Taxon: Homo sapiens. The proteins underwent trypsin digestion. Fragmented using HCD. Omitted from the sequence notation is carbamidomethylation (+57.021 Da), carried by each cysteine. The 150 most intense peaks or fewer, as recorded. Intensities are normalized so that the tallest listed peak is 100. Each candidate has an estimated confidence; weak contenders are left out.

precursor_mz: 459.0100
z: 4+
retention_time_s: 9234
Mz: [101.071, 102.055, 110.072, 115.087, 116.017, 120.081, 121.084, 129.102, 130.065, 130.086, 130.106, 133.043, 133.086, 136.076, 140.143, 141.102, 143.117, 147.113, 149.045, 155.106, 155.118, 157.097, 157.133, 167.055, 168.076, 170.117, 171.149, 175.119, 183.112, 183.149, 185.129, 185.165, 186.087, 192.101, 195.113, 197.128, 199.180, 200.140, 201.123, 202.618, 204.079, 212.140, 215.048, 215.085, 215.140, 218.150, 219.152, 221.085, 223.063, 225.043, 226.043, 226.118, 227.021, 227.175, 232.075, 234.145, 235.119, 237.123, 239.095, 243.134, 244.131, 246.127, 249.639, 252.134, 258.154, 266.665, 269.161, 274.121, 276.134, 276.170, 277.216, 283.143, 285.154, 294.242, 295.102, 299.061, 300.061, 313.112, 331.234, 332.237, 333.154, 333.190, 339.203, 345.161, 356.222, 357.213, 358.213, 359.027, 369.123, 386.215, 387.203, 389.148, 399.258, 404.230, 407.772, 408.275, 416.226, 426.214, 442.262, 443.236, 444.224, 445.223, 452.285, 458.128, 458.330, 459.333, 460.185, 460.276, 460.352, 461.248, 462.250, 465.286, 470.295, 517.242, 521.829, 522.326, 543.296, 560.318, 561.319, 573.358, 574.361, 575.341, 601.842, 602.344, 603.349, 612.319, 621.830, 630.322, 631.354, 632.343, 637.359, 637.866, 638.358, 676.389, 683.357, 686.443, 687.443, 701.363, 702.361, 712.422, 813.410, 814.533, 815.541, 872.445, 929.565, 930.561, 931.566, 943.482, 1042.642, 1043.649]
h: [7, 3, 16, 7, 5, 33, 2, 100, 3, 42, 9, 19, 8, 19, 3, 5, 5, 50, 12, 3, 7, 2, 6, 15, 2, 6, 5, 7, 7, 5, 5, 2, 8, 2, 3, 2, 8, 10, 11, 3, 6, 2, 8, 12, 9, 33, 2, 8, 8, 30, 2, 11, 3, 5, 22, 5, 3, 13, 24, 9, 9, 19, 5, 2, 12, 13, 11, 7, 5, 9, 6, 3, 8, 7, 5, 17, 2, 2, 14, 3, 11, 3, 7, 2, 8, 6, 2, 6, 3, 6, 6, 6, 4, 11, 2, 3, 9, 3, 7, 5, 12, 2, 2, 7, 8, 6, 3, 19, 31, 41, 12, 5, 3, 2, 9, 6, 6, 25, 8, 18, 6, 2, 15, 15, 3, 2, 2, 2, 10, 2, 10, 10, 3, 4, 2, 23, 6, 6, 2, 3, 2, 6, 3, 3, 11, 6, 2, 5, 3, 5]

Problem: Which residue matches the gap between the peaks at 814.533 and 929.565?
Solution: The match is aspartate (D): gap 115.032, residue mass 115.027.

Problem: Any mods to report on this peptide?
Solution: No.

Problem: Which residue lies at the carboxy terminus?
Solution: K, lysine.

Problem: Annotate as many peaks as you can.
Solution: 147.113: y1+, 218.150: y2+, 331.234: y3+, 573.358: y5+, 686.443: y6+, 814.533: y7+, 407.772: y7++, 929.565: y8+, 465.286: y8++, 1042.642: y9+, 521.829: y9++, 601.842: y10++, 637.359: y11++, 276.170: b2+, 404.230: b3+, 202.618: b3++, 461.248: b4+, 560.318: b5+, 631.354: b6+, 129.102: y1-H2O+, 130.086: y1-NH3+, 200.140: y2-H2O+, 201.123: y2-NH3+, 442.262: y4-H2O+, 399.258: y7-NH3++, 386.215: b3-H2O+, 387.203: b3-NH3+, 443.236: b4-H2O+, 444.224: b4-NH3+, 543.296: b5-NH3+, 621.830: b11-H2O++, 285.154: int QGV, 333.154: int FQG, 345.161: int ACL, 357.213: int LDK, 389.148: int CLD, 460.185: int ACLD, 470.295: int LDKL, 517.242: int CLDK, 101.071: imm. Q, 102.055: imm. E, 120.081: imm. F, 133.043: imm. C(cam), 121.084: imm. F 13C, 130.106: y1-H2O+ 13C, 219.152: y2+ 13C, 332.237: y3+ 13C, 358.213: int LDK 13C, 462.250: b4+ 13C, 522.326: y9++ 13C, 561.319: b5+ 13C, 574.361: y5+ 13C, 602.344: y10++ 13C, 637.866: y11++ 13C, 687.443: y6+ 13C, 815.541: y7+ 13C, 930.561: y8+ 13C, 931.566: y8+ 13C2

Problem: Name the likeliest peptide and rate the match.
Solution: KFQGVACLDKLIELAK
Posterior probability: 0.90